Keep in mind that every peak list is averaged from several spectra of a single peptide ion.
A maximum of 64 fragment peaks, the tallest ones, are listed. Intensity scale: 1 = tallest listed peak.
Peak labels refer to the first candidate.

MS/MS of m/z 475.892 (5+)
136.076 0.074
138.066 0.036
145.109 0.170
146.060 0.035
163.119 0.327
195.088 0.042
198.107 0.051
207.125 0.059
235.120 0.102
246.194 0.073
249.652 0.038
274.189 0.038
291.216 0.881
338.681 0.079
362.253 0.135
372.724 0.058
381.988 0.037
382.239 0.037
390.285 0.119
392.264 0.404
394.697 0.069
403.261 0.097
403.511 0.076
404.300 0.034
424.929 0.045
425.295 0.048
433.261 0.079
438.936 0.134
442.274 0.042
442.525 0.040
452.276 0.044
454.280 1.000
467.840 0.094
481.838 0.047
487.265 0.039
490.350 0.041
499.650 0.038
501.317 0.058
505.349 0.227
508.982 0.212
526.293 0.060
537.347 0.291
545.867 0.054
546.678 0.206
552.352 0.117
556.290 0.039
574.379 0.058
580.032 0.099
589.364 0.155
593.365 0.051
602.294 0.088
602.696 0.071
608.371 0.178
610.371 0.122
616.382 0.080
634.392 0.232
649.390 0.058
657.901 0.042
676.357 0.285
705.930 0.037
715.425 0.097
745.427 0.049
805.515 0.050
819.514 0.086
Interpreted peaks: y1 +K(+144.10) at 291.216, y2 +Y at 454.280, y4 +GV at 610.371, b4 at 676.357, b4²⁺ at 338.681, b8²⁺ at 657.901, b8³⁺ at 438.936, b10³⁺ +IP at 508.982, b11²⁺ +L at 819.514, b11³⁺ at 546.678, b12³⁺ +Q at 589.364, b13³⁺ +G at 608.371, y1-NH3 at 274.189, b8-NH3²⁺ at 649.390, b9-NH3²⁺ at 705.930, imm. Y at 136.076, whole tag at 145.109
Match: (+144.10)-RPYDK(+144.10)PLRIPLQGVYK(+144.10) 99%
Chemical formula: C103[13C]9H183N28[15N]3O25
Explained intensity: 48%
Bonds covered: 8 of 15
Residues the ladder does not order: R1-D4, K5-R8, I9-P10

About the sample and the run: Biological source: Plasmodium falciparum. Fragment ions were generated by HCD.